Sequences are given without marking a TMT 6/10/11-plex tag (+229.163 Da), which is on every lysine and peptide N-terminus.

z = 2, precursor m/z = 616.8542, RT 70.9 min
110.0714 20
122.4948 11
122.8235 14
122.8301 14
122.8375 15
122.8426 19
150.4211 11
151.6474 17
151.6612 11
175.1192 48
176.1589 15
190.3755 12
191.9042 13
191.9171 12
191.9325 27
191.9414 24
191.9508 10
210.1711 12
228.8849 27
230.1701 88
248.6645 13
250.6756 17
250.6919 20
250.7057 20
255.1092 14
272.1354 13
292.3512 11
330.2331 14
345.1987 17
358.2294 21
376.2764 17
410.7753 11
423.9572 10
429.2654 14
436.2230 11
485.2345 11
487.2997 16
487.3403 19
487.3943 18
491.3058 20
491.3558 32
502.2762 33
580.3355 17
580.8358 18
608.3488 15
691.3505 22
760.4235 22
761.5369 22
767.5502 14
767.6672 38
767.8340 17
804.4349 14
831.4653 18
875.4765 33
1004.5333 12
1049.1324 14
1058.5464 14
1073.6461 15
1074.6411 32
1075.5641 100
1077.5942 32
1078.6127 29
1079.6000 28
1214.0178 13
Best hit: QAISMAINR, probability 0.99
Formula: C49[13C]4H94N15[15N]O15S; Mass error: +2.3 ppm; Intensity explained: 23%
Assigned peaks:
175.1192,y1
230.1701,tag ion
272.1354,y2-NH3
330.2331,a1
358.2294,b1
429.2654,b2
691.3505,y6
760.4235,b5
804.4349,y7
831.4653,b6
875.4765,y8

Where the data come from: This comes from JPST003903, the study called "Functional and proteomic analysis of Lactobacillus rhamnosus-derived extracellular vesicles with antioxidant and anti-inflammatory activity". The sample was obtained from Lacticaseibacillus rhamnosus. Conditions of this sample: strain: BS-Pro-8 (KCTC 15876BP); material: bacterial vesicles (extracellular vesicles and cell-derived vesicles, pooled); method: TMT 6-plex, nano-LC C18, Orbitrap Exploris 480; tmt channels: extracellular vesicles and cell-derived vesicles. Digestion of the proteins employed trypsin. MS/MS fragmentation: HCD.